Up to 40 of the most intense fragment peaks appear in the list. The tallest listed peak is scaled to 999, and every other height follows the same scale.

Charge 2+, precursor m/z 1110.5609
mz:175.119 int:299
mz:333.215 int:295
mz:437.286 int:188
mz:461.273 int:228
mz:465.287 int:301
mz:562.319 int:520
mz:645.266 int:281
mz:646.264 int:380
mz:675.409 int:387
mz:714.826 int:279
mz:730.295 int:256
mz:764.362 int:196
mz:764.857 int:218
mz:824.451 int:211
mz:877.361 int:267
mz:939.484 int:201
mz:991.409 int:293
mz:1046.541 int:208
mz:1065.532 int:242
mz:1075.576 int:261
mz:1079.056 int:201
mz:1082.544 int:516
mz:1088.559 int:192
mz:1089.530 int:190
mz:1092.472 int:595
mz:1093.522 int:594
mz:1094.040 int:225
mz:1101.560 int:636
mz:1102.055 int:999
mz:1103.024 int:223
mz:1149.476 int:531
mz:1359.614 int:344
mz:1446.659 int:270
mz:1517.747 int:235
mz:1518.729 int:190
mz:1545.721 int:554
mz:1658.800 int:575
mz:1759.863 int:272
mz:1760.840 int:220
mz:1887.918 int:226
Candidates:
1) RE[Carbamidomethyl]EEEFNTGPLSVLTQSVK: 20%
2) REE[Carbamidomethyl]EEFNTGPLSVLTQSVK: 15%
3) REEEE[Carbamidomethyl]FNTGPLSVLTQSVK: 15%
4) REEE[Carbamidomethyl]EFNTGPLSVLTQSVK: 15%
5) anything else: 35%
Assignments (best match):
mz:175.119 int:299 = ?
mz:333.215 int:295 = y3
mz:437.286 int:188 = ?
mz:461.273 int:228 = y4
mz:465.287 int:301 = ?
mz:562.319 int:520 = y5
mz:645.266 int:281 = ?
mz:646.264 int:380 = ?
mz:675.409 int:387 = y6
mz:714.826 int:279 = b12-H2O^2+
mz:730.295 int:256 = b5
mz:764.362 int:196 = b13-H2O^2+
mz:764.857 int:218 = b13-NH3^2+
mz:824.451 int:211 = ?
mz:877.361 int:267 = b6
mz:939.484 int:201 = y17^2+
mz:991.409 int:293 = b7
mz:1046.541 int:208 = ?
mz:1065.532 int:242 = ?
mz:1075.576 int:261 = ?
mz:1079.056 int:201 = ?
mz:1082.544 int:516 = ?
mz:1088.559 int:192 = ?
mz:1089.530 int:190 = ?
mz:1092.472 int:595 = b8
mz:1093.522 int:594 = ?
mz:1094.040 int:225 = ?
mz:1101.560 int:636 = p-H2O^2+
mz:1102.055 int:999 = p-NH3^2+
mz:1103.024 int:223 = ?
mz:1149.476 int:531 = b9
mz:1359.614 int:344 = b11
mz:1446.659 int:270 = b12
mz:1517.747 int:235 = ?
mz:1518.729 int:190 = ?
mz:1545.721 int:554 = b13
mz:1658.800 int:575 = b14
mz:1759.863 int:272 = b15
mz:1760.840 int:220 = ?
mz:1887.918 int:226 = b16

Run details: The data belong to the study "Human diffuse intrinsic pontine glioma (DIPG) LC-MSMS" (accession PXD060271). The sample material stems from Homo sapiens. Experimental condition: material: cells; extract: anti-Flag immunoprecipitation. For digestion, trypsin was used. Spectra were recorded on Q Exactive HF using HCD fragmentation.